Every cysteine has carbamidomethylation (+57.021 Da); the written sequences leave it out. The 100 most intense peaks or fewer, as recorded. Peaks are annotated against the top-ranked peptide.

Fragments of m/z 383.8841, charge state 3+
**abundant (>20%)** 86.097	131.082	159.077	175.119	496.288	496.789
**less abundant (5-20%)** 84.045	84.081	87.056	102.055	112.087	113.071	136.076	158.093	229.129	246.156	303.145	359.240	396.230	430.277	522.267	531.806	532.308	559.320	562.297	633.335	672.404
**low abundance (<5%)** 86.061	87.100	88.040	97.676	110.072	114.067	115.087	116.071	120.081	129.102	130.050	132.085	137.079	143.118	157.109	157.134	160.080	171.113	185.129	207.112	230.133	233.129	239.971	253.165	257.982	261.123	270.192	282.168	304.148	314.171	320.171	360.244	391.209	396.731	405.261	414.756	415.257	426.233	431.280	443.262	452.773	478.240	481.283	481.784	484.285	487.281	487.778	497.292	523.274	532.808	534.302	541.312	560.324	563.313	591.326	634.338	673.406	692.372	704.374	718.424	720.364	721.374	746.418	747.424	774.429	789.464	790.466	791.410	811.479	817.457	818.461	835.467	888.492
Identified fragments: 175.119 y1, 246.156 y2, 359.240 y3, 430.277 y4, 559.320 y5, 672.404 y6, 414.756 y7 2+, 496.288 y8 2+, 531.806 y9 2+, 159.077 b2, 478.240 b4, 591.326 b5, 720.364 b6, 791.410 b7, 157.109 y1-H2O, 158.093 y1-NH3, 229.129 y2-NH3, 541.312 y5-H2O, 811.479 y7-NH3, 487.281 y8-H2O 2+, 487.778 y8-NH3 2+, 131.082 a2, 692.372 a6, 157.134 AI-CO internal, 185.129 AI internal, 270.192 RL internal, 314.171 LEA internal, 320.171 YR internal, 391.209 AYR internal, 562.297 YRLE internal, 84.045 imm(E-H2O), 86.097 imm(L/I), 102.055 imm(E), 112.087 imm(R-NH3), 136.076 imm(Y), 87.100 imm(L/I) M+1, 132.085 a2 M+1, 137.079 imm(Y) M+1, 160.080 b2 M+1, 230.133 y2-NH3 M+1, 360.244 y3 M+1, 415.257 y7 2+ M+1, 431.280 y4 M+1, 496.789 y8 2+ M+1, 497.292 y8 2+ M+2, 532.308 y9 2+ M+1, 532.808 y9 2+ M+2, 560.324 y5 M+1, 673.406 y6 M+1
Ranking:
- SAYRLEAIAR [very high]
Modified residues: none; Molecular formula: C50H84N16O15; Theoretical neutral mass: 1148.6302 Da; Error: +0.2 ppm; Matched intensity: 76%; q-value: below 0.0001; Observed mass: 1148.630 Da

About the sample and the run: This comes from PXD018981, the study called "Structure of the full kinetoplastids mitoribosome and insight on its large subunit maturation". Organisms in this study: Leishmania tarentolae and Trypanosoma cruzi cruzi. Proteolysis: trypsin. Peptides were fragmented with HCD and the spectra were recorded on Q Exactive.